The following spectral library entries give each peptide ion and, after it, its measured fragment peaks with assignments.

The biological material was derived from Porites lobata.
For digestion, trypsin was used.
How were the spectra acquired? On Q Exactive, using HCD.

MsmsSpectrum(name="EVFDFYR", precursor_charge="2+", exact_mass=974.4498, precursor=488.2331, ions=[
    (70.066,29),
    (72.081,164,"imm. V"),
    (83.038,16),
    (84.045,36,"imm. E-H2O"),
    (86.097,220),
    (102.055,74,"a1+"),
    (112.087,13,"imm. R-NH3"),
    (116.071,13),
    (120.081,1000,"imm. F"),
    (130.065,21),
    (136.076,61,"imm. Y"),
    (138.091,20),
    (147.113,15),
    (155.118,16),
    (156.102,38),
    (158.092,26,"y1-NH3+"),
    (159.092,32),
    (173.128,13),
    (175.119,166,"y1+"),
    (183.113,364),
    (187.144,22),
    (197.129,12),
    (199.181,12),
    (201.123,514,"a2+"),
    (206.092,11),
    (211.108,84,"b2-H2O+"),
    (215.139,34),
    (217.097,56),
    (219.149,23),
    (221.128,12),
    (228.134,14),
    (229.118,78,"b2+"),
    (235.107,90,"internal FD-CO"),
    (242.150,13),
    (243.134,29),
    (245.186,30),
    (258.160,15),
    (260.197,14),
    (263.103,149,"internal FD"),
    (272.173,19),
    (274.188,11),
    (283.144,24),
    (321.156,45,"y2-NH3+"),
    (338.182,125,"y2+"),
    (344.196,12),
    (358.177,15,"b3-H2O+"),
    (374.177,25,"y5++"),
    (410.170,15,"internal FDF"),
    (427.198,23),
    (429.204,381),
    (473.202,22,"b4-H2O+"),
    (485.250,388,"y3+"),
    (514.298,22),
    (582.268,26,"y4-H2O+"),
    (600.277,312,"y4+"),
    (613.366,13),
    (729.336,12,"y5-H2O+"),
    (747.345,278,"y5+"),
    (760.433,13)
])
Conf.: 99%

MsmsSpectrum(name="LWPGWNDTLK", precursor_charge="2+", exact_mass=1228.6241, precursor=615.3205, ions=[
    (86.097,1000,"imm. L/I"),
    (87.056,37,"imm. N"),
    (97.394,58),
    (101.071,42),
    (102.055,65),
    (103.385,39),
    (104.053,120),
    (113.108,37),
    (120.081,143),
    (129.102,83,"y1-H2O+"),
    (130.065,117),
    (130.086,45,"y1-NH3+"),
    (132.081,118),
    (136.076,195),
    (141.102,645),
    (147.076,43),
    (147.113,112,"y1+"),
    (155.082,81,"internal PG"),
    (157.097,53),
    (159.092,184,"imm. W"),
    (169.134,38),
    (173.129,68),
    (175.119,117),
    (178.053,41),
    (183.149,96),
    (187.087,240),
    (187.144,63,"internal TL-CO"),
    (192.089,43),
    (197.128,63,"internal TL-H2O"),
    (199.181,41),
    (200.139,38),
    (201.123,93),
    (205.099,66),
    (210.025,89),
    (211.144,236),
    (215.139,46,"internal TL"),
    (223.108,179),
    (232.140,66),
    (251.103,49),
    (272.176,403,"a2+"),
    (300.171,260,"b2+"),
    (306.145,65),
    (310.212,146),
    (326.171,160),
    (361.245,65,"y3+"),
    (378.133,40),
    (411.260,64),
    (428.262,289),
    (465.738,721,"y8++"),
    (475.226,158),
    (476.272,36,"y4+"),
    (541.346,104),
    (570.230,118,"internal PGWND"),
    (588.311,76),
    (590.314,67,"y5+"),
    (656.373,49),
    (689.357,160),
    (770.416,53),
    (771.418,104),
    (776.394,77,"y6+"),
    (784.365,51),
    (833.415,198,"y7+"),
    (912.458,53,"y8-H2O+"),
    (930.468,690,"y8+")
])
Conf.: 99%

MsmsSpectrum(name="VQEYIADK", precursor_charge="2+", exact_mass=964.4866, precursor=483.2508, ions=[
    (70.066,70),
    (72.081,1000,"imm. V"),
    (74.061,19),
    (84.045,41,"imm. E-H2O"),
    (84.081,66,"imm. K-NH3"),
    (86.097,573,"imm. L/I"),
    (97.392,17),
    (97.395,42),
    (101.071,69,"imm. Q"),
    (104.071,77),
    (117.102,285),
    (120.081,43),
    (129.102,133,"y1-H2O+"),
    (130.086,55,"y1-NH3+"),
    (136.075,109,"imm. Y"),
    (147.113,140,"y1+"),
    (157.133,67,"internal IA-CO"),
    (167.019,17),
    (173.128,147),
    (175.119,22),
    (182.081,14),
    (183.113,37),
    (185.128,39,"internal IA"),
    (194.081,57),
    (200.139,17,"a2+"),
    (201.123,105),
    (207.112,15),
    (210.024,14),
    (211.107,127,"b2-NH3+"),
    (226.082,13),
    (226.118,20),
    (228.134,149,"b2+"),
    (229.118,19),
    (237.123,20),
    (241.082,18),
    (244.129,13,"y2-H2O+"),
    (249.160,37),
    (262.139,102,"y2+"),
    (262.151,18),
    (265.118,57,"internal EY-CO"),
    (283.128,70),
    (293.113,92,"internal EY"),
    (333.176,243,"y3+"),
    (357.176,62,"b3+"),
    (377.191,40),
    (381.213,13),
    (404.145,17),
    (406.197,23,"internal EYI"),
    (424.711,132,"y7-H2O++"),
    (446.261,80,"y4+"),
    (463.221,13,"internal YIAD"),
    (473.738,16),
    (489.235,19),
    (510.254,18),
    (609.323,125,"y5+"),
    (611.329,13),
    (656.324,13),
    (666.268,50),
    (720.352,46,"y6-H2O+"),
    (738.367,187,"y6+"),
    (849.397,86,"y7-NH3+"),
    (852.408,38),
    (866.421,23,"y7+"),
    (898.774,14)
])
Conf.: 99%